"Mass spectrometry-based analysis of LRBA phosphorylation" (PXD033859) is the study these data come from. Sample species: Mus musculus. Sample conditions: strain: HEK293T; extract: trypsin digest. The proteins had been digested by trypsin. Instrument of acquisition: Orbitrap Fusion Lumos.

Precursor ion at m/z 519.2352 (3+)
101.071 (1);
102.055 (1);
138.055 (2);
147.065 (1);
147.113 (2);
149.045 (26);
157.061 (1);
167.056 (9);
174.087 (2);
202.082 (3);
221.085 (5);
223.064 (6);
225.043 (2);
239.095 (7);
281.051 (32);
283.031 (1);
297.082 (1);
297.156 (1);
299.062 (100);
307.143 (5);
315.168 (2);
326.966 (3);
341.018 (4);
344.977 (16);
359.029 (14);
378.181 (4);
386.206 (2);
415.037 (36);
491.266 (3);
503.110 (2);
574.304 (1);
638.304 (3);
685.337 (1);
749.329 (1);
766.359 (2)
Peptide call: NSIAM(+15.99)QEQM(+15.99)LAC(+57.02)K, probability 90%
Molecular formula: C61H106N18O23S3
Theoretical neutral mass: 1554.6840 Da
Mass error: -0.2 ppm
Share of listed intensity explained: 11%
Bonds covered: 9 of 12
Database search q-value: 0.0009
Protein match: Lipopolysaccharide-responsive and beige-like anchor protein (Lrba, Q9ESE1)
Residues: 511-523
Neutral mass: 1554.684 Da
Order not fixed by the main ion series: N1-S2, M5-E7
What each peak is: 307.143 (y2), 378.181 (y3), 491.266 (y4), 638.304 (y5), 202.082 (b2), 174.087 (a2), 147.113 (y1), 315.168 (b3), 386.206 (b4), 766.359 (y6), 749.329 (y6-NH3), 297.156 (b3-H2O), 102.055 (immonium E), 101.071 (immonium Q), 574.304 (y5-CH4SO)